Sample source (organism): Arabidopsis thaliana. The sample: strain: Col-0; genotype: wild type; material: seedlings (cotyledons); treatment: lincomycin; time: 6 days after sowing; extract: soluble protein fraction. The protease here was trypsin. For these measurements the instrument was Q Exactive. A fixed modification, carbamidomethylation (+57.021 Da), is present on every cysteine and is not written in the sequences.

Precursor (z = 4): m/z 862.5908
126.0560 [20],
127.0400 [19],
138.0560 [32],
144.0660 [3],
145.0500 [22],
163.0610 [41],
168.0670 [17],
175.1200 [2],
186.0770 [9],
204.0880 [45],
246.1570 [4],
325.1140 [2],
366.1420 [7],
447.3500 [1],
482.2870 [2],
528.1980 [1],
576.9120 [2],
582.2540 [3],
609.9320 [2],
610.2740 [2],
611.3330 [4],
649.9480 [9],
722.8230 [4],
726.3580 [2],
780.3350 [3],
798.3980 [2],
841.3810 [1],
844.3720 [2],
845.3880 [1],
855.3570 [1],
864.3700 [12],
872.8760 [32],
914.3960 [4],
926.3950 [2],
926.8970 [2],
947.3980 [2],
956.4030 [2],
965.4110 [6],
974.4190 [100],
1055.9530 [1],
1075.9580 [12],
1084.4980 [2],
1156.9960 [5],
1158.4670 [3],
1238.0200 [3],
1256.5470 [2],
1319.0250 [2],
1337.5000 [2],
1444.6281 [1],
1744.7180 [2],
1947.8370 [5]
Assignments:
175.1200: y1
246.1570: y2
482.2870: y4
611.3330: y5
726.3580: y6
841.3810: y7
956.4030: y8
1084.4980: y9
1256.5470: y11
1444.6281: y13
722.8230: y13++
780.3350: y14++
138.0560: oxonium HexNAc fragment
144.0660: oxonium HexNAc fragment
168.0670: oxonium HexNAc-2H2O
186.0770: oxonium HexNAc-H2O
204.0880: oxonium HexNAc
366.1420: oxonium HexHexNAc
528.1980: oxonium Hex2HexNAc
582.2540: Y0+++
649.9480: Y1+++
872.8760: Y0++
974.4190: Y1++
1075.9580: Y2++
1156.9960: Y3++
1238.0200: Y4++
1319.0250: Y5++
1744.7180: Y0
1947.8370: Y1
Interpretation: AN(+1702.58)DSTGDKDDDEHVAR
Estimated confidence: 0.90
Molecular formula: C131H211N25O82
Intensity explained: 68%
Neutral mass: 3446.334 Da